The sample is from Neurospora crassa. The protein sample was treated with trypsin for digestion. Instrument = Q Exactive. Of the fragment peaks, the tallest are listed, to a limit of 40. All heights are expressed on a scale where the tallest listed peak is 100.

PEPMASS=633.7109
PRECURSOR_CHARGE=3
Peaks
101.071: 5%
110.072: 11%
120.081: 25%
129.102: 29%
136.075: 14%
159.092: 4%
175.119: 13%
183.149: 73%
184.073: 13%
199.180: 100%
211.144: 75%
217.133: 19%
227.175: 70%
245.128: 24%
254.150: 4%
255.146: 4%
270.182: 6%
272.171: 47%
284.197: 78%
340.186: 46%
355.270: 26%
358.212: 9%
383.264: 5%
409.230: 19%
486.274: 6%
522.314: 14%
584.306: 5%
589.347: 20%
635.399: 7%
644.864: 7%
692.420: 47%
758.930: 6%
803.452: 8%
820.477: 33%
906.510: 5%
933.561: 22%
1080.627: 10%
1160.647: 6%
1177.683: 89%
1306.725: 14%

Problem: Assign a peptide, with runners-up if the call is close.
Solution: LLGVPLEPFLQGLLHPR
Reliability: confident

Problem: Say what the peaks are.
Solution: 101.071 is Q immonium; 110.072 is H immonium; 120.081 is F immonium; 175.119 is y1; 183.149 is int PL-CO; 199.180 is a2; 211.144 is int PL; 217.133 is int PF-CO; 227.175 is b2; 245.128 is int PF; 254.150 is int GVP; 255.146 is y2-NH3; 270.182 is int LGV; 272.171 is y2; 284.197 is b3; 340.186 is int PLE; 355.270 is a4; 358.212 is int PFL; 383.264 is b4; 409.230 is y3; 486.274 is int PFLQ; 522.314 is y4; 584.306 is int PLEPF; 589.347 is y10 2+; 635.399 is y5; 644.864 is y11-H2O 2+; 692.420 is y6; 758.930 is y13 2+; 803.452 is y7-NH3; 820.477 is y7; 933.561 is y8; 1080.627 is y9; 1160.647 is y10-NH3; 1177.683 is y10; 1306.725 is y11